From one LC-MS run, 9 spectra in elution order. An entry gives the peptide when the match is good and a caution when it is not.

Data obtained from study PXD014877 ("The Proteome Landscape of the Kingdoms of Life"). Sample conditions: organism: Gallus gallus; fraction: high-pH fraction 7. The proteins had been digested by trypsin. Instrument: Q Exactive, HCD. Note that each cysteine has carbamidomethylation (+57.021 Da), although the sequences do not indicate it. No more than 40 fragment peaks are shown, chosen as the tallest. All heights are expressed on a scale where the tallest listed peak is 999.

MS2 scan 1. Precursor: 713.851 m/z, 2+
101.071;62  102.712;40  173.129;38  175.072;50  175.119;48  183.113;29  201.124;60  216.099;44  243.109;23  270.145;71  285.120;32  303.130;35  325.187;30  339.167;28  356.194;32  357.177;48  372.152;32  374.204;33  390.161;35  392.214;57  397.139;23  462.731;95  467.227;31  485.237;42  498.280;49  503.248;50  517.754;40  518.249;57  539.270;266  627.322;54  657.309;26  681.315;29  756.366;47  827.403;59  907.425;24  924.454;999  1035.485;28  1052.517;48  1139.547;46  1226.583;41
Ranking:
1. LSSSQPAEESHVR (99%)
Peak annotations: 924.454: y8; 462.731: y8(2+); 270.145: b3-H2O; 101.071: imm. Q; 201.124: b2; 827.403: y7; 518.249: y9-NH3(2+); 627.322: y5; 503.248: b5; 175.072: internal SS; 498.280: y4; 1052.517: y9; 175.119: y1; 357.177: b4-H2O; 756.366: y6; 1139.547: y10; 216.099: internal SQ; 485.237: b5-H2O; 1226.583: y11; 517.754: y9-H2O(2+); 173.129: a2; 303.130: internal SSQ; 390.161: internal SSSQ; 285.120: internal SSQ-H2O; 183.113: b2-H2O; 1035.485: y9-NH3; 657.309: y12(2+); 907.425: y8-NH3

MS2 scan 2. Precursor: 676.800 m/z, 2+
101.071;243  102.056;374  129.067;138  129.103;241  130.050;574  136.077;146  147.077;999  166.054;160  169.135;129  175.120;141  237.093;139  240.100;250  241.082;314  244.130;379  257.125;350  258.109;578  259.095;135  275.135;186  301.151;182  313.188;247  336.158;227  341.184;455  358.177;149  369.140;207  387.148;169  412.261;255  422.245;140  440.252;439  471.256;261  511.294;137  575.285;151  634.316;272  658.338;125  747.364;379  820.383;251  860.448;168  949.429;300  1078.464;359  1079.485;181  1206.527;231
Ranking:
1. KNDIYGEEEQQ (99%)
Peak annotations: 147.077: y1; 258.109: y2-NH3; 130.050: y1-NH3; 102.056: imm. E; 1078.464: b9; 257.125: y2-H2O; 949.429: b8; 634.316: b5; 471.256: b4; 820.383: b7; 101.071: imm. Q; 1206.527: b10; 275.135: y2; 387.148: y3-NH3; 358.177: b3; 136.077: imm. Y; 129.067: y1-H2O

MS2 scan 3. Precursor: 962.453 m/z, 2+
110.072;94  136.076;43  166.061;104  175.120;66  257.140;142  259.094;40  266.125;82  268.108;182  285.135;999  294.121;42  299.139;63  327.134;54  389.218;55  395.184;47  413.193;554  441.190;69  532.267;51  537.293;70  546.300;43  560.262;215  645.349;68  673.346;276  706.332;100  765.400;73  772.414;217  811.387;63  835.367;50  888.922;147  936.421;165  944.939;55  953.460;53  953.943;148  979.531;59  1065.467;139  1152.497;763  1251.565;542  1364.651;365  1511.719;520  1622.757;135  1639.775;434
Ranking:
1. FHQFLVSETECGNISR (99%)
Peak annotations: 285.135: b2; 1152.497: y10; 413.193: b3; 1251.565: y11; 1511.719: y13; 1639.775: y14; 1364.651: y12; 673.346: b5; 772.414: b6; 560.262: b4; 936.421: y8; 953.943: parent-NH3(2+); 888.922: y15(2+); 257.140: a2; 1065.467: y9; 1622.757: y14-NH3; 706.332: y6; 110.072: imm. H; 266.125: internal HQ; 645.349: a5; 175.120: y1; 811.387: y14-H2O(2+); 389.218: internal QFL; 532.267: a4; 835.367: y7; 395.184: b3-H2O; 546.300: y5

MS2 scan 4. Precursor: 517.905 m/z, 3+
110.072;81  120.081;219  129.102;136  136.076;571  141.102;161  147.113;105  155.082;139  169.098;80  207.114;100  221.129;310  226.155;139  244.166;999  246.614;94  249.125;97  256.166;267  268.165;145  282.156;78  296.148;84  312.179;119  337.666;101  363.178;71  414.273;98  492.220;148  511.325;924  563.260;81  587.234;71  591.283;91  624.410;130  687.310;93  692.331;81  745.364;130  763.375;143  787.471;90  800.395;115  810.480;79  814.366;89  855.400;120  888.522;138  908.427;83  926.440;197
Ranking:
1. TFFENVNLCDHR (90%)
Peak annotations: 221.129: a2; 120.081: imm. F; 312.179: y2; 249.125: b2; 814.366: y6; 110.072: imm. H; 587.234: y4

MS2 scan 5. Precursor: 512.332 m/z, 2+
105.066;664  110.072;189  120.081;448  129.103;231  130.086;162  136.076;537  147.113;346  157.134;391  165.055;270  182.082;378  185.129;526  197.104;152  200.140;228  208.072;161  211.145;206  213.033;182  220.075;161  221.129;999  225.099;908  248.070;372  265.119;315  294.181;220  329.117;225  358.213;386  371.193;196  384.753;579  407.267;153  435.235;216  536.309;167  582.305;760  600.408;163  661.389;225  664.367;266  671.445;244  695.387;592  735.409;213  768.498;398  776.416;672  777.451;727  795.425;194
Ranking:
1. ALAPAGGIILK (99%)
Peak annotations: 384.753: y8(2+); 185.129: b2; 768.498: y8; 157.134: a2; 147.113: y1; 671.445: y7; 129.103: y1-H2O; 600.408: y6; 130.086: y1-NH3

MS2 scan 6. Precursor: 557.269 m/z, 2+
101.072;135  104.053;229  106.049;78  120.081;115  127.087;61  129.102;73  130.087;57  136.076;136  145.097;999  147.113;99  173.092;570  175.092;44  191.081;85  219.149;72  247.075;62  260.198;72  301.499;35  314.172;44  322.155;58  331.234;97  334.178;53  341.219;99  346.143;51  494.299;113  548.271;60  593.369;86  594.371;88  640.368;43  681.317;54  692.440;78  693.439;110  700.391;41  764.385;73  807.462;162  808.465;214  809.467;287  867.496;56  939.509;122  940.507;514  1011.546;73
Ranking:
1. YWLM[Oxidation]LDEK (90%)
Peak annotations: 104.053: imm. M; 136.076: imm. Y; 147.113: y1; 129.102: y1-H2O; 764.385: y6; 548.271: parent-H2O(2+); 322.155: a2; 130.087: y1-NH3; 700.391: y6-CH4SO

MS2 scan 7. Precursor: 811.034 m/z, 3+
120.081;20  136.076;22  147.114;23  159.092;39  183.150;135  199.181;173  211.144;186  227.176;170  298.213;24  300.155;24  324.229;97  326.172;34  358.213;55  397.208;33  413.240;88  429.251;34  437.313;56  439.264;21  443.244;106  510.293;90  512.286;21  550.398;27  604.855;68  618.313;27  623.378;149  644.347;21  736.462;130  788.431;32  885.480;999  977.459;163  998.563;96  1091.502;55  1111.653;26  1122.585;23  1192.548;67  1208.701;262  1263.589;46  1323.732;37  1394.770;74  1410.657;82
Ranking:
1. SGGAVCSSGMTQWYQLQQLDSK (60%)
Peak annotations: 159.092: imm. W; 1122.585: y9; 147.114: y1; 136.076: imm. Y
Likely also present: IIADPLLPPQSSTLR (2+), giving 227.176: b2; 298.213: b3; 413.240: b4; 510.293: b5; 623.378: b6; 736.462: b7; 788.431: y7; 885.480: y8; 998.563: y9; 1111.653: y10; 1208.701: y11; 1323.732: y12; 1394.770: y13

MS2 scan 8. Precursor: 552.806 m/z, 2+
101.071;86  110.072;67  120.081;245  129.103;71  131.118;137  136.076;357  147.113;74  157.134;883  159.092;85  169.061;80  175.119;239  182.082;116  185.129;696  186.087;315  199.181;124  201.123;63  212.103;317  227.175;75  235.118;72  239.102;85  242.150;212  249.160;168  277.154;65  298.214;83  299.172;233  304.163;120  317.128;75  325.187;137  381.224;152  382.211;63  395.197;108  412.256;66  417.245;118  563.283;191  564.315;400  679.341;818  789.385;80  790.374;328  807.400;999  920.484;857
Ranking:
1. ALLQDFLER (99%)
Peak annotations: 807.400: y6; 157.134: a2; 920.484: y7; 679.341: y5; 185.129: b2; 564.315: y4; 790.374: y6-NH3; 120.081: imm. F; 175.119: y1; 242.150: internal LQ; 199.181: internal LL-CO; 304.163: y2; 417.245: y3; 395.197: y6-H2O(2+); 101.071: imm. Q; 298.214: b3; 789.385: y6-H2O; 227.175: internal LL

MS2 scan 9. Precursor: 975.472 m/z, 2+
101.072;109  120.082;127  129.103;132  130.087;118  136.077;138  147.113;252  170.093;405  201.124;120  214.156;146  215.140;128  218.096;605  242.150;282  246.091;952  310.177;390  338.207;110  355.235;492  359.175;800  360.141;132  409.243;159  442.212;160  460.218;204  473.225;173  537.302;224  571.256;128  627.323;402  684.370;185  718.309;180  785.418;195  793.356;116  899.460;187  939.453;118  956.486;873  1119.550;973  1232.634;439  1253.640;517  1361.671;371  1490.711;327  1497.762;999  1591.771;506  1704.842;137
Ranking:
1. NMLTEELYGNTFQVYK (99%)
Peak annotations: 1119.550: y9; 246.091: b2; 956.486: y8; 359.175: b3; 218.096: a2; 1591.771: y13; 1232.634: y10; 310.177: y2; 1361.671: y11; 1490.711: y12; 147.113: y1; 537.302: y4; 460.218: b4; 785.418: y6; 899.460: y7; 684.370: y5; 718.309: b6; 473.225: internal LTEE; 442.212: b4-H2O; 409.243: y3; 136.077: imm. Y; 1704.842: y14; 360.141: internal TEE; 129.103: y1-H2O; 571.256: b5-H2O; 215.140: internal LT; 120.082: imm. F; 939.453: y8-NH3; 130.087: y1-NH3; 101.072: imm. Q